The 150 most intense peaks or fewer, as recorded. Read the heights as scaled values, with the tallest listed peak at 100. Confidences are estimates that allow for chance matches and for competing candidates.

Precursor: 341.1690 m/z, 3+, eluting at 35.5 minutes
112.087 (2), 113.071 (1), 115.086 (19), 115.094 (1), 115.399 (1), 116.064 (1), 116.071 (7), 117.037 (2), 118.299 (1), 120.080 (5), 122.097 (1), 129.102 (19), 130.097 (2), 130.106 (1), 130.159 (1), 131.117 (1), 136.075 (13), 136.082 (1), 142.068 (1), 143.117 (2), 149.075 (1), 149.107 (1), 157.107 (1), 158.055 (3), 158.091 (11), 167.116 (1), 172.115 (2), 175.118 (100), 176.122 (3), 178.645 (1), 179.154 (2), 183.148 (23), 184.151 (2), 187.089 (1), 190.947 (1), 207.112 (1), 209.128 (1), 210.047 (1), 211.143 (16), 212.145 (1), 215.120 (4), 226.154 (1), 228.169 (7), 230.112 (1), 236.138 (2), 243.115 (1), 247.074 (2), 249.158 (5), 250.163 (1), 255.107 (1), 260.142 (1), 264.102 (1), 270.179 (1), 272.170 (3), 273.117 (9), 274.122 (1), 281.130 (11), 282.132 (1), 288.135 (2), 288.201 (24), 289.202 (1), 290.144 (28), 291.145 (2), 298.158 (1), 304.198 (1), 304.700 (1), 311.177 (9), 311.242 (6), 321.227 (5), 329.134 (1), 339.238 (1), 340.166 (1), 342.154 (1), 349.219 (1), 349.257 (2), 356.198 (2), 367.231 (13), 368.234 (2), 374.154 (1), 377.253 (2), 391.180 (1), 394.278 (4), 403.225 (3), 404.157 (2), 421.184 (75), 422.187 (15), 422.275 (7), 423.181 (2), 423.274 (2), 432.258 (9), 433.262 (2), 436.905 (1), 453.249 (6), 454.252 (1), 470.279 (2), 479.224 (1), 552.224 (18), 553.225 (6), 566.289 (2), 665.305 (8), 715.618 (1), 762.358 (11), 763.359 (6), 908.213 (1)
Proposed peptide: MKPLMMDR
Confidence: 0.98
Mods: none | Cleavages seen: 6 of 7 | Neutral mass: 1020.485 Da | Order taken from the database: M1-K2
Fragment annotation: 175.118 (y1), 421.184 (y3), 290.144 (y2), 183.148 (int(PL-CO)), 552.224 (y4), 211.143 (int(PL)), 422.187 (y3 iso1), 158.091 (y1-NH3), 762.358 (y6), 273.117 (y2-NH3), 665.305 (y5), 553.225 (y4 iso1), 453.249 (b4-NH3), 763.359 (y6 iso1), 176.122 (y1 iso1), 112.087 (immonium R-NH3), 291.145 (y2 iso1), 470.279 (b4), 247.074 (int(MD)), 184.151 (int(PL-CO) iso1), 404.157 (y3-NH3), 226.154 (int(KP)), 339.238 (int(KPL)), 454.252 (b4-NH3 iso1), 157.107 (y1-H2O), 260.142 (b2), 243.115 (b2-NH3), 274.122 (y2-NH3 iso1), 212.145 (int(PL) iso1)

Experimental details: The sample was taken from Homo sapiens. Enzyme: trypsin. The technique used to fragment the peptides was HCD.